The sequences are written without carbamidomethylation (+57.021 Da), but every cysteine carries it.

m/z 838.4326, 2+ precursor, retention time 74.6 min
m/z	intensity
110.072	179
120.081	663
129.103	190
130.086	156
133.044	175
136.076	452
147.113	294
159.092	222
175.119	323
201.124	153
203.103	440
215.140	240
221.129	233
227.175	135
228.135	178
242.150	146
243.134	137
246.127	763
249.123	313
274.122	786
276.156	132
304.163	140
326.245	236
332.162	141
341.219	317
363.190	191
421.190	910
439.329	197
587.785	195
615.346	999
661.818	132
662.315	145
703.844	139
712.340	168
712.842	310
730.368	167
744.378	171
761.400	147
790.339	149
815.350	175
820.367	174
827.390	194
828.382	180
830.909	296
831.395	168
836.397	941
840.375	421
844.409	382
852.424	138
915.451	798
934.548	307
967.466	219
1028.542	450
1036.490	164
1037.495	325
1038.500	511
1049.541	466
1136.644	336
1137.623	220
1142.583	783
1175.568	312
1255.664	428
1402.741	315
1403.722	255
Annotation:
175.119,y1 +R
304.163,y2 +E
615.346,y5 +PTI
730.368,y6 +D
844.409,y7 +N
915.451,y8 +A
1028.542,y9 +L
1142.583,y10 +N
1255.664,y11 +L
1402.741,y12 +F
274.122,b2 +CL
421.190,b3 +F
761.400,b6 +LNL
827.390,y7-NH3
744.378,b6-NH3
133.044,a1
246.127,a2
215.140,int TI
228.135,int LN
243.134,int IE
341.219,int LNL
120.081,Imm-F
Putative peptide: CLFLNLANDPTIER
Probability correct: 0.99
Share of listed intensity explained: 47%; Bonds covered: 10 of 13; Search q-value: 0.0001; Measured neutral mass: 1674.851 Da; Termini: one end was not made by the enzyme

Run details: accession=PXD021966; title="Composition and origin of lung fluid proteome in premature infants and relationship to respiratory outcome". Species sampled: Homo sapiens. Cleavage enzyme: trypsin. For these measurements the instrument was Q Exactive and fragmentation was done by HCD.